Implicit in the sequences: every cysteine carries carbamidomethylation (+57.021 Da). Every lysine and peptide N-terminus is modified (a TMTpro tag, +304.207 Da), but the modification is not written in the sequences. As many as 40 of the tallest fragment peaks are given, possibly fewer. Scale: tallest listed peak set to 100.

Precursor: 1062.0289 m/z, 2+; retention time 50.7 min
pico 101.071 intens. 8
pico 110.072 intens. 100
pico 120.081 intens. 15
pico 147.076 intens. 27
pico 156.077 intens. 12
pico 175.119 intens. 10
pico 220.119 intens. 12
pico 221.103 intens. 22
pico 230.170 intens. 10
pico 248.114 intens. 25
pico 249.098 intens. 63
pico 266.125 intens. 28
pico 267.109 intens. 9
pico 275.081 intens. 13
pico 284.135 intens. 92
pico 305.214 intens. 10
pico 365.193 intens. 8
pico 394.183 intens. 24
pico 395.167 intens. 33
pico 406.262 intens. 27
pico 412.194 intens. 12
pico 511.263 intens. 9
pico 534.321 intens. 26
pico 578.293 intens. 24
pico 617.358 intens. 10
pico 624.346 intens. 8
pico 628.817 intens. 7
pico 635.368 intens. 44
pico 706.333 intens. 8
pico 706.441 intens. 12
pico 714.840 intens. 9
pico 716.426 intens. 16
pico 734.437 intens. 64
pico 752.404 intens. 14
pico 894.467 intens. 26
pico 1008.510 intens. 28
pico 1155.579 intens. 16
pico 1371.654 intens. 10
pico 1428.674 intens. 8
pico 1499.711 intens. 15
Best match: TQTVCNFTDGALVQHQ, 0.99
Precursor error: -0.3 ppm | Bonds covered: 14 of 15 | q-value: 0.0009 | Observed mass: 2122.043 Da | Order not shown by the fragments: T8-D9
Explained peaks:
147.076  y1
284.135  y2
412.194  y3
511.263  y4
624.346  y5
752.404  y7
406.262  b1
534.321  b2
635.368  b3
734.437  b4
894.467  b5
1008.510  b6
1155.579  b7
1371.654  b9
1428.674  b10
1499.711  b11
266.125  y2-H2O
267.109  y2-NH3
394.183  y3-H2O
395.167  y3-NH3
617.358  b3-H2O
716.426  b4-H2O
706.441  a4
275.081  int(CN)
365.193  int(VQH)
101.071  Imm-Q
110.072  Imm-H
120.081  Imm-F
305.214  whole tag

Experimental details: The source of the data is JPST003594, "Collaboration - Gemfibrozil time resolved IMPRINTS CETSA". The sample was taken from Homo sapiens. Cleavage enzyme: trypsin. MS2 spectra: HCD, acquired on Q Exactive.